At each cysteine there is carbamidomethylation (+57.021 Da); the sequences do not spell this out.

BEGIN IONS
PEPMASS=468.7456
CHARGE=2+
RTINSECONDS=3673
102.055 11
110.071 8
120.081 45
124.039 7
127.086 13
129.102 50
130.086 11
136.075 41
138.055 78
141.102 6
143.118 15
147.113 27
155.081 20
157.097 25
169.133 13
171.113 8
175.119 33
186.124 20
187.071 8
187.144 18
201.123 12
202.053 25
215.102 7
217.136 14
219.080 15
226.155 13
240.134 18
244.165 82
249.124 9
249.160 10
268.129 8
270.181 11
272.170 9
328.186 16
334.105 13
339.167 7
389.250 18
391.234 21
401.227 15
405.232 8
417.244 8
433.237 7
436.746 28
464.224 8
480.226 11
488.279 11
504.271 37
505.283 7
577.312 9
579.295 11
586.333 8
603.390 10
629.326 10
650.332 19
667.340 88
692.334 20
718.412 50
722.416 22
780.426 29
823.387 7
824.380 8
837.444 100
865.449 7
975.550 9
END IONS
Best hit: AM[Oxidation]DVLFPK (99%)
Calculated monoisotopic mass: 935.4786 Da
Precursor mass error: -2.1 ppm
Share of listed intensity explained: 32%
Bonds covered: 6 of 7
Measured neutral mass: 935.477 Da
Residues whose order the peaks leave open: V4-L5
What each peak is: 120.081 -> imm. F, 129.102 -> y1-H2O, 130.086 -> y1-NH3, 147.113 -> y1, 155.081 -> b2-CH4SO, 219.080 -> b2, 226.155 -> y2-H2O, 244.165 -> y2, 328.186 -> DVL internal, 334.105 -> b3, 391.234 -> y3, 436.746 -> precursor-CH4SO++, 603.390 -> y5, 629.326 -> b6-CH4SO, 718.412 -> y6, 865.449 -> y7
Probably mixed in: VGLYDTLR/2 at m/z 468.76, with 157.097 -> b2, 175.119 -> y1, 270.181 -> b3, 389.250 -> y3, 667.340 -> y5, 780.426 -> y6, 837.444 -> y7

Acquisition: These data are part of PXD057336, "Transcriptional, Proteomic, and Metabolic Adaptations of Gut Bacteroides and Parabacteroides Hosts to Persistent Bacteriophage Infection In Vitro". The peptides result from digestion with trypsin. The peptide ions were fragmented by HCD; the mass spectrometer was Orbitrap Exploris 480.